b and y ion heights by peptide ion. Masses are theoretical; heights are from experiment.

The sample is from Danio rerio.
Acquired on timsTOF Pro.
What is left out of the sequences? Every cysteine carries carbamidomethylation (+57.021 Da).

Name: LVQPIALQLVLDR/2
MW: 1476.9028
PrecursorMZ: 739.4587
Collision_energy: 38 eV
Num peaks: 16
290.146 62 y2
341.218 11 b3
403.230 85 y3
438.271 27 b4
502.298 56 y4
551.355 12 b5
615.382 49 y5
622.392 64 b6
735.476 95 b7
743.441 22 y6
856.525 85 y7
863.535 40 b8
927.562 31 y8
976.619 44 b9
1040.646 25 y9
1137.699 100 y10

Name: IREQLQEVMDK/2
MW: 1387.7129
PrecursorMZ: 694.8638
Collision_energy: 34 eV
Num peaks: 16
262.140 61 y2
270.192 40 b2
393.180 100 y3
399.235 16 b3
492.249 30 y4
527.294 60 b4
621.291 63 y5
640.378 7 b5
749.350 18 y6
768.436 6 b6
862.434 6 y7
897.479 15 b7
996.547 6 b8
1119.535 17 y9
1127.588 28 b9
1242.615 6 b10

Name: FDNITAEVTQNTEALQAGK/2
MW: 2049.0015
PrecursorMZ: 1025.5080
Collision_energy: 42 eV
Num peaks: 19
377.146 36 b3
403.230 8 y4
490.230 42 b4
516.314 40 y5
587.351 45 y6
591.277 8 b5
662.314 100 b6
716.394 11 y7
791.357 32 b7
817.441 36 y8
890.425 28 b8
931.484 17 y9
991.473 8 b9
1059.543 48 y10
1160.591 27 y11
1259.659 10 y12
1334.622 8 b12
1388.702 11 y13
1459.739 8 y14

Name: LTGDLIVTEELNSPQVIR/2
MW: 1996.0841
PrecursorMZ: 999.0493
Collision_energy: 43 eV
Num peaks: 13
288.203 23 y2
387.187 77 b4
500.271 54 b5
612.383 25 y5
613.356 100 b6
699.415 84 y6
712.424 67 b7
813.472 42 b8
926.542 72 y8
942.514 68 b9
1071.557 32 b10
1184.627 18 y10
1184.641 21 b11

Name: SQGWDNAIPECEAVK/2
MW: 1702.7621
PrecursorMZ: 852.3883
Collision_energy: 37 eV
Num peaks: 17
246.181 33 y2
273.119 38 b3
317.218 36 y3
446.261 47 y4
459.199 26 b4
574.226 28 b5
606.292 20 y5
688.269 13 b6
759.306 50 b7
832.387 100 y7
872.390 25 b8
945.471 20 y8
1016.508 24 y9
1098.485 29 b10
1130.551 10 y10
1245.578 49 y11
1258.516 25 b11

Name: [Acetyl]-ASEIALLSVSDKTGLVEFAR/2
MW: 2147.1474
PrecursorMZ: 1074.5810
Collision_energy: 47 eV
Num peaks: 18
330.130 27 b3
393.224 17 y3
443.214 32 b4
514.251 100 b5
522.267 26 y4
621.336 14 y5
627.335 49 b6
734.420 6 y6
740.419 11 b7
791.441 20 y7
827.451 6 b8
892.489 6 y8
926.519 6 b9
1020.584 5 y9
1135.611 27 y10
1222.643 7 y11
1321.711 20 y12
1408.743 14 y13

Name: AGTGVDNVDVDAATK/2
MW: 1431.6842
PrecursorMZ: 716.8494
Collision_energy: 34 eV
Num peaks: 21
230.114 18 b3
248.160 32 y2
287.135 38 b4
319.198 50 y3
386.203 75 b5
390.235 100 y4
501.230 48 b6
505.262 35 y5
604.330 27 y6
615.273 23 b7
714.342 5 b8
719.357 85 y7
818.425 20 y8
829.369 9 b9
928.437 5 b10
932.468 27 y9
1043.464 11 b11
1047.495 39 y10
1114.501 32 b12
1146.564 26 y11
1203.585 28 y12

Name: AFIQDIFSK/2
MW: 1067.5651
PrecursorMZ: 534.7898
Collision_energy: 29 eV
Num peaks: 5
332.197 13 b3
381.213 14 y3
609.324 100 y5
737.383 12 y6
850.467 11 y7

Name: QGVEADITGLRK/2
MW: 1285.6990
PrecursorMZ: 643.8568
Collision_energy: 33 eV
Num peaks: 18
285.156 15 b3
303.214 23 y2
414.198 32 b4
416.298 21 y3
473.319 35 y4
485.235 4 b5
574.367 51 y5
600.262 26 b6
687.451 100 y6
713.346 15 b7
802.478 65 y7
814.394 12 b8
871.416 18 b9
873.515 60 y8
984.500 10 b10
1002.558 45 y9
1101.626 14 y10
1158.648 12 y11

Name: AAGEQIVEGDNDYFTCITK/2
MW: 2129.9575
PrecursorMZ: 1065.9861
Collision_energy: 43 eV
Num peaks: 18
248.160 46 y2
329.146 54 b4
361.245 89 y3
457.204 64 b5
521.275 20 y4
570.288 73 b6
622.323 59 y5
669.357 100 b7
769.391 27 y6
798.399 24 b8
855.421 47 b9
970.448 11 b10
1084.491 57 b11
1161.525 46 y9
1276.551 11 y10
1333.573 21 y11
1362.581 12 b13
1561.684 63 y13

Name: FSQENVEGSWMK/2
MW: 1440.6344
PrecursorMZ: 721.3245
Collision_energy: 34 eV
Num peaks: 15
235.108 90 b2
278.153 45 y2
363.166 66 b3
464.233 60 y3
492.209 79 b4
551.265 47 y4
606.252 17 b5
608.286 66 y5
705.320 16 b6
737.329 53 y6
834.363 43 b7
836.397 71 y7
950.440 16 y8
978.416 100 b9
1079.483 57 y9

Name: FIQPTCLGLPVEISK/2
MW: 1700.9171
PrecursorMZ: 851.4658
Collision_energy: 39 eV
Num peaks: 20
234.145 22 y2
261.160 35 b2
347.229 7 y3
389.218 26 b3
476.271 37 y4
486.271 30 b4
575.340 18 y5
587.319 20 b5
672.393 100 y6
747.349 8 b6
785.477 17 y7
842.498 62 y8
860.433 14 b7
917.455 27 b8
955.582 26 y9
1030.539 6 b9
1115.613 18 y10
1216.661 13 y11
1313.713 19 y12
1441.772 5 y13